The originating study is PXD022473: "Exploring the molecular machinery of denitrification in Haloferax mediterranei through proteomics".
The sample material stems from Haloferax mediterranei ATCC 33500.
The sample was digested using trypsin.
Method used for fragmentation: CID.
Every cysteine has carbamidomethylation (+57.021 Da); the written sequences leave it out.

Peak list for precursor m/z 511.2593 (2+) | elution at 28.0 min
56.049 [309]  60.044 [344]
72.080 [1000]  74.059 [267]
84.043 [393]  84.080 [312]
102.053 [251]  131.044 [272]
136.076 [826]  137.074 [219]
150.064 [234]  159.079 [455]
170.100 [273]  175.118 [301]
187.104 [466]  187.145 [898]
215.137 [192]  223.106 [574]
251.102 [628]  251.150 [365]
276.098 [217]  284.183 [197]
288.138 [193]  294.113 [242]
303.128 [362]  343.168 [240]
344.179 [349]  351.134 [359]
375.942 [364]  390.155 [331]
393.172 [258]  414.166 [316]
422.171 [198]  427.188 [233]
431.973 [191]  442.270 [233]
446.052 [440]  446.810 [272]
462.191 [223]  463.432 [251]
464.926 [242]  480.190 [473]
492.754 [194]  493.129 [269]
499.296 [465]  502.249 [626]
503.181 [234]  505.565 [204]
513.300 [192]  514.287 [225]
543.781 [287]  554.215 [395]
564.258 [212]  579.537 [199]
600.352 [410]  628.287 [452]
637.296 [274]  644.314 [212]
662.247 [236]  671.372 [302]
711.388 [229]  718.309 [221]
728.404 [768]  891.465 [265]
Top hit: [Carbamyl]-SYGATGPVAR (90%)
Chemical formula: C43H68N14O15
Monoisotopic mass: 1020.4989 Da
Error: +5.1 ppm
Observed mass: 1020.504 Da
Residues the ladder does not order: P7-A9
Fragment assignments: immonium V 72.080; immonium Y 136.076; y8 728.404; precursor-H2O 2+ 502.249; y5 499.296; y6 600.352; b3 351.134; immonium S 60.044; y7 671.372; y1 175.118; b1 131.044; immonium T 74.059; y9 891.465; YGAT internal 393.172; b2 294.113; y4 442.270; y8-NH3 711.388; b2-H2O 276.098; b4 422.171